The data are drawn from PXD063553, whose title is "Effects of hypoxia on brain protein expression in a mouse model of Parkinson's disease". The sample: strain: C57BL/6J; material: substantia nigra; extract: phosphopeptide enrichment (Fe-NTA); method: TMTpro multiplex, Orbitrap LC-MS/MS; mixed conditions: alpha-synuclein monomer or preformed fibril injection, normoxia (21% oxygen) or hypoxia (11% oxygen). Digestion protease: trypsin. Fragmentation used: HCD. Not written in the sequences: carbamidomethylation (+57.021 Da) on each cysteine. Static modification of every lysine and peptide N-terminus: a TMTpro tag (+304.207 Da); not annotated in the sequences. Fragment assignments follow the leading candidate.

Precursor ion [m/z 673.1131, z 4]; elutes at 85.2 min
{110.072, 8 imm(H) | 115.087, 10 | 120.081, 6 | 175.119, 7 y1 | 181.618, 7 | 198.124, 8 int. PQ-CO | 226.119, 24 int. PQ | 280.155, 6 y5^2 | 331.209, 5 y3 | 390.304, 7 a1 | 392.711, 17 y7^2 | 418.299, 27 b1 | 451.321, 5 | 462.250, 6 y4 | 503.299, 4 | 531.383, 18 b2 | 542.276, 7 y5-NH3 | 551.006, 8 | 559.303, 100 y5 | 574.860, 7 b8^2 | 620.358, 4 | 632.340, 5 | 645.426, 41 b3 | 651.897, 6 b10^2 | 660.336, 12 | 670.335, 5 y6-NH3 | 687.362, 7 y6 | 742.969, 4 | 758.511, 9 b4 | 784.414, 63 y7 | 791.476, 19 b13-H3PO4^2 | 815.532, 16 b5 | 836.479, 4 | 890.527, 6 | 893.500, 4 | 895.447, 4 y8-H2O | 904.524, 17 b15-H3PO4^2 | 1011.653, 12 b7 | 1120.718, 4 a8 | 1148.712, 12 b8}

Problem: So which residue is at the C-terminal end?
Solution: Arginine, i.e. R.

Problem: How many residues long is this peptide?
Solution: 22 residues in total.

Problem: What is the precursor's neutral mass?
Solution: 2688.423 Da, obtained as 4 × (m/z − 1.00728).

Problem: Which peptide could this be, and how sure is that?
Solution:
1) IINLGPVHPGPLS[Phospho]PEPQPMGVR	very high, 99%